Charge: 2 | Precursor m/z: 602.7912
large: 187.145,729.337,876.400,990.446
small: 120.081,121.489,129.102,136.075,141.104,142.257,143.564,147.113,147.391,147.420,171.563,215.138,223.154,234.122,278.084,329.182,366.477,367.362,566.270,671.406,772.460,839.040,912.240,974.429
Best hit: TINFYYNNR
Conf.: near certain, 99%
Competing matches: none close
Formula: C55H77N15O16; Precursor mass error: +0.5 ppm; Bonds covered: 4 of 8; Measured neutral mass: 1203.568 Da
Peak labels: y_7 at 990.446, a_2 at 187.145, y_5 at 729.337, y_6 at 876.400, y_4 at 566.270, b_2 at 215.138, b_3 at 329.182, Imm-Y at 136.075, Imm-F at 120.081

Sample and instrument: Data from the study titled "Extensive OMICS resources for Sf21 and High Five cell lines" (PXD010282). The study covers Spodoptera frugiperda and Trichoplusia ni. The sample: strain: High Five; material: cells; extract: tryptic peptides, high pH reversed-phase prefractionated; method: MaxQuant Andromeda peak list, HCD FTMS. Digestion was done with trypsin. Processing: isotope clusters collapsed and converted to charge 1; other peaks left as measured.